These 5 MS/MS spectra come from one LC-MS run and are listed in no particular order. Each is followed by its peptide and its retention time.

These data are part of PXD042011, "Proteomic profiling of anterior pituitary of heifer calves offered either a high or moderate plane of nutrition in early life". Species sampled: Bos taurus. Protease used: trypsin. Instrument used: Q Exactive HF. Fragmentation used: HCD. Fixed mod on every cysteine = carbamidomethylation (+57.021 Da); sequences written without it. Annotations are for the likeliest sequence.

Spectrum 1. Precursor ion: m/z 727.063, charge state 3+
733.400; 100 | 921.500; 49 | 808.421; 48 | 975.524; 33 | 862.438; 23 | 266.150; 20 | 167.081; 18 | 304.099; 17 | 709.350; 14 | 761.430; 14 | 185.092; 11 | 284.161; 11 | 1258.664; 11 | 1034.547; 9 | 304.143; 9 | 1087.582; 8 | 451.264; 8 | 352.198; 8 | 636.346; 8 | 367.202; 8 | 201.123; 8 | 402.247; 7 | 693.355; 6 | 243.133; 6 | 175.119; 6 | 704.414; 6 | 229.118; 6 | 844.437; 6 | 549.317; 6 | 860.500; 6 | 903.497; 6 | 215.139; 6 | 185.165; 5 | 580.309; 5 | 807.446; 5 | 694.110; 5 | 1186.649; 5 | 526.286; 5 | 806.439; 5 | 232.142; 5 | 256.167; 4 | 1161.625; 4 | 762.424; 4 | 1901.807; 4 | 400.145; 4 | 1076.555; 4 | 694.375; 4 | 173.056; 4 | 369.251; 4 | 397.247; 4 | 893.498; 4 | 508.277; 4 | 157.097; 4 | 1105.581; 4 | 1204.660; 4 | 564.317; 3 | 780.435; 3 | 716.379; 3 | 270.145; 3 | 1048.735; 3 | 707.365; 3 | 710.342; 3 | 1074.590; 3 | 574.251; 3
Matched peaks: 175.119 [y1 +R], 232.142 [y2 +G], 402.247 [y4 +GL], 549.317 [y5 +F], 636.346 [y6 +S], 733.400 [y7 +P], 367.202 [y7 2+], 862.438 [y8 +E], 975.524 [y9 +I], 1074.590 [y10 +V], 1161.625 [y11 +S], 1258.664 [y12 +P], 215.139 [b2 +TL], 352.198 [b3 +H], 451.264 [b4 +V], 580.309 [b5 +E], 709.350 [b6 +E], 808.421 [b7 +V], 921.500 [b8 +I], 1105.581 [b10 +PS], 1204.660 [b11 +V], 716.379 [y7-NH3], 844.437 [y8-H2O], 903.497 [b8-H2O], 1087.582 [b10-H2O], 1186.649 [b11-H2O], 157.097 [int(PS-CO)], 167.081 [int(PS-H2O)], 185.092 [int(PS)], 201.123 [int(VE-CO)], 229.118 [int(VE)], 243.133 [int(IE)], 266.150 [int(PSV-H2O)], 284.161 [int(PSV)], 397.247 [int(VIPS)], 526.286 [int(PSVIE)]
Rank 1: TLHVEEVIPSVIEPSFGLGR (high)
Another precursor seems to contribute: DGSGTLDLEEFLR (2+), giving 173.056 [b2], 564.317 [y4], 693.355 [y5], 806.439 [y6], 1034.547 [y8]
tR = 90.2 min

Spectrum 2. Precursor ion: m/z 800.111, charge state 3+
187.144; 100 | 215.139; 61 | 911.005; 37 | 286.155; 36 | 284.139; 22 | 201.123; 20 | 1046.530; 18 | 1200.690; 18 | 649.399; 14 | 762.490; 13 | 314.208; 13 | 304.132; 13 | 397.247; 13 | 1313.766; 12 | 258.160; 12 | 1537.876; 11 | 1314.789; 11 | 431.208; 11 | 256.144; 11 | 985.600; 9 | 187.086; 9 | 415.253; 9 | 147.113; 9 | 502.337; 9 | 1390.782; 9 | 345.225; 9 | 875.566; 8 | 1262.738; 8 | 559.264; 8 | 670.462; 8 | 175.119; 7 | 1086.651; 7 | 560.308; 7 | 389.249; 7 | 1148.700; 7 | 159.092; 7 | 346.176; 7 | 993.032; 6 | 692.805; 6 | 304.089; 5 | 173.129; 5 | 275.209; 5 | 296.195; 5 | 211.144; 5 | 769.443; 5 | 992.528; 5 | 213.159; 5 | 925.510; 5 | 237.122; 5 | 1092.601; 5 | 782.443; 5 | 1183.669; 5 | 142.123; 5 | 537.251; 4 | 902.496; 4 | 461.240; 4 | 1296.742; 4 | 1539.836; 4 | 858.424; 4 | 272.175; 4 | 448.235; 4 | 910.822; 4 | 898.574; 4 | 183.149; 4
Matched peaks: 147.113 [y1 +K], 275.209 [y2 +K], 389.249 [y3 +N], 502.337 [y4 +L], 649.399 [y5 +F], 762.490 [y6 +L], 875.566 [y7 +I], 1148.700 [y10 +SSV], 1262.738 [y11 +N], 1390.782 [y12 +Q], 1537.876 [y13 +F], 769.443 [y13 2+], 911.005 [y15 2+ +PW], 992.528 [y16 2+ +Y], 1092.601 [y18 2+ +VT], 215.139 [b2 +TI], 314.208 [b3 +V], 415.253 [b4 +T], 902.496 [y15-NH3 2+], 296.195 [b3-H2O], 397.247 [b4-H2O], 560.308 [b5-H2O], 187.144 [a2], 173.129 [int(VT-CO)], 201.123 [int(VT)], 213.159 [int(IV)], 256.144 [int(PW-CO)], 284.139 [int(PW)], 431.208 [int(PWF)], 461.240 [int(VTYP)], 559.264 [int(PWFQ)], 159.092 [W immonium], 993.032 [y16 2+ iso1]
Rank 1: TIVTYPWFQNSSVILFLNKK (high)
Another precursor seems to contribute: VWINTSDIILVGLR (2+), giving 175.119 [y1], 286.155 [b2], 345.225 [y3], 670.462 [y6], 898.574 [y8], 985.600 [y9], 1086.651 [y10], 1200.690 [y11]
tR = 98.3 min

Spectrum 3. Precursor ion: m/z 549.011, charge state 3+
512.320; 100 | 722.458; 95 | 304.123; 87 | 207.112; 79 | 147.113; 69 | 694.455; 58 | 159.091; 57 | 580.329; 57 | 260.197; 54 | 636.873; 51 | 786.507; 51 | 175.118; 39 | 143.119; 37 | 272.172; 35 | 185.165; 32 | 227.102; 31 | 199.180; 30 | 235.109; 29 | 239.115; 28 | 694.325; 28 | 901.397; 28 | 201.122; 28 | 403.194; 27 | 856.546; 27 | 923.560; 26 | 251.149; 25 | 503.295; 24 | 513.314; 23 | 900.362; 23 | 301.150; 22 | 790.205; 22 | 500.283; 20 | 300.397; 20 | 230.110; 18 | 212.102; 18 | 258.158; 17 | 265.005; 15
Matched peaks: 147.113 [y1 +K], 260.197 [y2 +L], 786.507 [y7], 923.560 [y8 +H], 512.320 [b4], 722.458 [b6 +PI], 580.329 [b10 2+], 636.873 [b11 2+ +L], 258.158 [a2], 694.455 [a6], 301.150 [int(SVN)]
Rank 1: RELIPIHSVNLLLK (high)
tR = 70.8 min

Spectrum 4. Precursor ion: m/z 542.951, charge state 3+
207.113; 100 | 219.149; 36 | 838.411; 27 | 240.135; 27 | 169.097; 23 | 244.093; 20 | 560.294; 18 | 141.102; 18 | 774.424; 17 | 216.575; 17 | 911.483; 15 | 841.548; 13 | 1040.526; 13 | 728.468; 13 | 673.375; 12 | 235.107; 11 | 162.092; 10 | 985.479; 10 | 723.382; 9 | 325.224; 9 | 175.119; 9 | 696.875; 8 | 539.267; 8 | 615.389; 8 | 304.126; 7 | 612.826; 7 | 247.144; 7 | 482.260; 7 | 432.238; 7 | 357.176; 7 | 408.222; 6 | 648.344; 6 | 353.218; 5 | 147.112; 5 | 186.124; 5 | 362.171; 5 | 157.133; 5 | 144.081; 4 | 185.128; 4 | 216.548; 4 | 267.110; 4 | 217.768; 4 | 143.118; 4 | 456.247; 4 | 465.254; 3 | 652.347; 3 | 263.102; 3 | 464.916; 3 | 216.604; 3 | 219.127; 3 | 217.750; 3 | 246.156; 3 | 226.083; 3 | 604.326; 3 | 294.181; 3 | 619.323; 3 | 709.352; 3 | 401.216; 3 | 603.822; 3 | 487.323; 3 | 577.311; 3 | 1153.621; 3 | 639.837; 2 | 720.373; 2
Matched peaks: 175.119 [y1 +R], 246.156 [y2 +A], 432.238 [y3 +W], 560.294 [y4 +Q], 673.375 [y5 +I], 774.424 [y6 +T], 911.483 [y7 +H], 456.247 [y7 2+], 1040.526 [y8 +E], 1153.621 [y9 +I], 577.311 [y9 2+], 612.826 [y10 2+ +A], 648.344 [y11 2+ +A], 696.875 [y12 2+ +P], 464.916 [y12 3+], 235.107 [b2 +SF], 603.822 [y10-H2O 2+], 639.837 [y11-NH3 2+], 207.113 [a2], 240.135 [int(PAA)], 353.218 [int(PAAI)], 482.260 [int(PAAIE)], 619.323 [int(PAAIEH)], 465.254 [y12 3+ iso1], 604.326 [y10-H2O 2+ iso1]
Rank 1: SFPAAIEHTIQWAR (high)
Another precursor seems to contribute: VFDAIMNFK (2+), giving 147.112 [y1], 247.144 [b2], 294.181 [y2], 362.171 [b3], 408.222 [y3], 539.267 [y4], 652.347 [y5], 723.382 [y6], 838.411 [y7], 985.479 [y8]
tR = 70.9 min

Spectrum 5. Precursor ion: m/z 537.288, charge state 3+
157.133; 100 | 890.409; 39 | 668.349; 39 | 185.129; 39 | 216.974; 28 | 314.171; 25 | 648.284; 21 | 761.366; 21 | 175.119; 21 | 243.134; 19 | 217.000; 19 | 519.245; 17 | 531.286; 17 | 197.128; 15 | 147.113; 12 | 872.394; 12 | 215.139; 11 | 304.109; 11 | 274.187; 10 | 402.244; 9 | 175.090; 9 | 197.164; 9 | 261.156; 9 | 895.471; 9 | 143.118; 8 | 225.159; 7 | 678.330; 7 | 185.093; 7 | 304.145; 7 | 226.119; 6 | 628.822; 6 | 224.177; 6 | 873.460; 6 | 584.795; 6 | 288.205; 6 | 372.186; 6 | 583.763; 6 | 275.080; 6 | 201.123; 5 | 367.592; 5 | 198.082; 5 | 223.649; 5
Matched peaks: 175.119 [y1 +R], 288.205 [y2 +I], 402.244 [y3 +N], 531.286 [y4 +E], 668.349 [y5 +H], 895.471 [y7 +NI], 584.795 [y9 2+ +LC], 519.245 [y8-H2O 2+], 224.177 [b2-H2O], 225.159 [b2-NH3]
Rank 1: KLEALCNIHENIR (high)
Another precursor seems to contribute: AIEIEEENK (2+), giving 147.113 [y1], 185.129 [b2], 261.156 [y2], 314.171 [b3], 648.284 [y5], 761.366 [y6], 890.409 [y7]
tR = 33.2 min